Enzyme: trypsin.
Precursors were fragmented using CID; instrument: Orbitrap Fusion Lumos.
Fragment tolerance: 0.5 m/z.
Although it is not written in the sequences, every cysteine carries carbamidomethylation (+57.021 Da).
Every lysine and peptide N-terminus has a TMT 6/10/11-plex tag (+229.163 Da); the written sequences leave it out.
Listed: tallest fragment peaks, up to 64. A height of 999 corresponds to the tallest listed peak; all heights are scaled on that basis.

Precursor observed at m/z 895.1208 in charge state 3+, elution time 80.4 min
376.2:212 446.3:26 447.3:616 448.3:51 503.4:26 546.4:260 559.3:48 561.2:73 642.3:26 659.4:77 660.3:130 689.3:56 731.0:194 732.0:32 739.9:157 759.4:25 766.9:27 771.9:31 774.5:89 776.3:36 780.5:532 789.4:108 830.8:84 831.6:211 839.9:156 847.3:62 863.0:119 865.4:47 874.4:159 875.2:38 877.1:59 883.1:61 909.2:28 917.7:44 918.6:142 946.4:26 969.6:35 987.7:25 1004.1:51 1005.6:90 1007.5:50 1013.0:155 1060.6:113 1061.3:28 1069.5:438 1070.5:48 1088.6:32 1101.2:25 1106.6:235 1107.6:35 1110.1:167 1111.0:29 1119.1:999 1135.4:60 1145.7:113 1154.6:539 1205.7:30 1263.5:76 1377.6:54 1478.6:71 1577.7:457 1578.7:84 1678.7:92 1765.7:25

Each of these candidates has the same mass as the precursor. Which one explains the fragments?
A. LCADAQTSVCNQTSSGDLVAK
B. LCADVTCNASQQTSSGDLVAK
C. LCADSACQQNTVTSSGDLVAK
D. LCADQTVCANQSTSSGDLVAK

C, sequence LCADSACQQNTVTSSGDLVAK.

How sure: confident, 99%
Matched peaks:
1119.1 b19^2
447.3 y2
1154.6 b20^2
780.5 b12-H2O^2
1577.7 b12
1069.5 b18^2
546.4 y3
1106.6 y9
376.2 y1
831.6 y6
731.0 b11-H2O^2
1110.1 b19-H2O^2
874.4 b14-H2O^2
739.9 b11^2
839.9 b13^2
1013.0 b17^2
918.6 y7
1060.6 b18-H2O^2
1145.7 b20-H2O^2
789.4 b12^2
1678.7 b13
1005.6 y8
774.5 y5
1578.7 b12 isotope
659.4 y4
1263.5 b9
1478.6 b11
847.3 b6
1135.4 b8
1377.6 b10
1004.1 b17-H2O^2
448.3 y2 isotope
1007.5 b7
776.3 b5
1107.6 y9 isotope
1088.6 y9-H2O
1205.7 y10
642.3 y4-NH3
1765.7 b14